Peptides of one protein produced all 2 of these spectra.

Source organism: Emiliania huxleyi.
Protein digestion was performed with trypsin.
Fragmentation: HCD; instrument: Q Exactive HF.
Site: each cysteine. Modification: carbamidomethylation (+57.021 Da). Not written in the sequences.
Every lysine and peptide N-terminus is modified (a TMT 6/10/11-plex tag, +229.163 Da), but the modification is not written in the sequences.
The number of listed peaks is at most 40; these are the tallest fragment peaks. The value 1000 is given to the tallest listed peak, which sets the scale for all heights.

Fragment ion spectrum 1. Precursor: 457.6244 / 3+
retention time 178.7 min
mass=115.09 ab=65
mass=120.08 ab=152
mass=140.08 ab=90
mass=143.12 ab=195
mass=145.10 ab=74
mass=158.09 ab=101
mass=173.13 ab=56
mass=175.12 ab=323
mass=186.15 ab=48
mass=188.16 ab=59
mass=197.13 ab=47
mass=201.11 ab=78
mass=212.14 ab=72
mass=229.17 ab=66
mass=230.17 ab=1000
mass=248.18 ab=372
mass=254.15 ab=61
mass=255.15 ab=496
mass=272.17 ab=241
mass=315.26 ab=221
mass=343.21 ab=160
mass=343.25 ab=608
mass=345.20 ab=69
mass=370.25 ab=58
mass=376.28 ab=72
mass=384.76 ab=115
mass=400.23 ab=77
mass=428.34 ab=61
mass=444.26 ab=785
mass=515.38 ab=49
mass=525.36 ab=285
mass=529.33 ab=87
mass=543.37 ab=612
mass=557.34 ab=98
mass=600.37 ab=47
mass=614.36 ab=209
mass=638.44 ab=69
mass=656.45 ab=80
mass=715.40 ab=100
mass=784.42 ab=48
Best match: LISLTGITAPR
Estimated probability: 0.99
Marked peaks:
mass=115.09 ab=65 label=n/a
mass=120.08 ab=152 label=n/a
mass=140.08 ab=90 label=n/a
mass=143.12 ab=195 label=n/a
mass=145.10 ab=74 label=n/a
mass=158.09 ab=101 label=y1-NH3
mass=173.13 ab=56 label=n/a
mass=175.12 ab=323 label=y1
mass=186.15 ab=48 label=n/a
mass=188.16 ab=59 label=n/a
mass=197.13 ab=47 label=n/a
mass=201.11 ab=78 label=n/a
mass=212.14 ab=72 label=n/a
mass=229.17 ab=66 label=n/a
mass=230.17 ab=1000 label=whole tag
mass=248.18 ab=372 label=n/a
mass=254.15 ab=61 label=n/a
mass=255.15 ab=496 label=y2-NH3
mass=272.17 ab=241 label=y2
mass=315.26 ab=221 label=a1
mass=343.21 ab=160 label=y3
mass=343.25 ab=608 label=b1
mass=345.20 ab=69 label=n/a
mass=370.25 ab=58 label=n/a
mass=376.28 ab=72 label=n/a
mass=384.76 ab=115 label=n/a
mass=400.23 ab=77 label=n/a
mass=428.34 ab=61 label=a2
mass=444.26 ab=785 label=y4
mass=515.38 ab=49 label=a3
mass=525.36 ab=285 label=b3-H2O
mass=529.33 ab=87 label=n/a
mass=543.37 ab=612 label=b3
mass=557.34 ab=98 label=y5
mass=600.37 ab=47 label=n/a
mass=614.36 ab=209 label=y6
mass=638.44 ab=69 label=b4-H2O
mass=656.45 ab=80 label=b4
mass=715.40 ab=100 label=n/a
mass=784.42 ab=48 label=n/a

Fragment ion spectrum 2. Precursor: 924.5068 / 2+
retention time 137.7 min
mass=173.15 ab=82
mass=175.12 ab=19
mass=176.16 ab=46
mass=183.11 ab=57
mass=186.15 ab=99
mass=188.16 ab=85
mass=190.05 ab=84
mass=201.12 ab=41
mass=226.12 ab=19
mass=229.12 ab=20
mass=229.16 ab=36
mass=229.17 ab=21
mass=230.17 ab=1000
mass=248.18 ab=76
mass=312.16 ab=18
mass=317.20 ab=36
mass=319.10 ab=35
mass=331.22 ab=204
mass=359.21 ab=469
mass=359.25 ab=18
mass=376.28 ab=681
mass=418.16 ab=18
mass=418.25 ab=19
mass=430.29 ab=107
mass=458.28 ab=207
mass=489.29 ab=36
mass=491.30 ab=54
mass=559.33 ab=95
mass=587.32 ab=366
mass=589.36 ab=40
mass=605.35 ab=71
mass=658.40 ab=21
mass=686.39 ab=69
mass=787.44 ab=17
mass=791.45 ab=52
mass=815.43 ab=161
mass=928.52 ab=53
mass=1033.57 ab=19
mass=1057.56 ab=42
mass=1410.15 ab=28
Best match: EVEVEIESVNDK
Estimated probability: 0.99
Marked peaks:
mass=173.15 ab=82 label=n/a
mass=175.12 ab=19 label=n/a
mass=176.16 ab=46 label=n/a
mass=183.11 ab=57 label=n/a
mass=186.15 ab=99 label=n/a
mass=188.16 ab=85 label=n/a
mass=190.05 ab=84 label=n/a
mass=201.12 ab=41 label=int VE-CO
mass=226.12 ab=19 label=n/a
mass=229.12 ab=20 label=int VE
mass=229.16 ab=36 label=n/a
mass=229.17 ab=21 label=n/a
mass=230.17 ab=1000 label=whole tag
mass=248.18 ab=76 label=n/a
mass=312.16 ab=18 label=n/a
mass=317.20 ab=36 label=n/a
mass=319.10 ab=35 label=n/a
mass=331.22 ab=204 label=a1
mass=359.21 ab=469 label=b1
mass=359.25 ab=18 label=y1-NH3
mass=376.28 ab=681 label=y1
mass=418.16 ab=18 label=n/a
mass=418.25 ab=19 label=n/a
mass=430.29 ab=107 label=a2
mass=458.28 ab=207 label=b2
mass=489.29 ab=36 label=n/a
mass=491.30 ab=54 label=y2
mass=559.33 ab=95 label=a3
mass=587.32 ab=366 label=b3
mass=589.36 ab=40 label=n/a
mass=605.35 ab=71 label=y3
mass=658.40 ab=21 label=a4
mass=686.39 ab=69 label=b4
mass=787.44 ab=17 label=a5
mass=791.45 ab=52 label=y5
mass=815.43 ab=161 label=b5
mass=928.52 ab=53 label=b6
mass=1033.57 ab=19 label=y7
mass=1057.56 ab=42 label=b7
mass=1410.15 ab=28 label=n/a

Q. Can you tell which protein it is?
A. Tudor domain-containing protein (EMIHUDRAFT_452958, R1BI48).

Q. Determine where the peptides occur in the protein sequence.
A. LISLTGITAPR (44-54), EVEVEIESVNDK (539-550).

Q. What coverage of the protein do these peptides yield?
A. 3% (23 of 860 residues).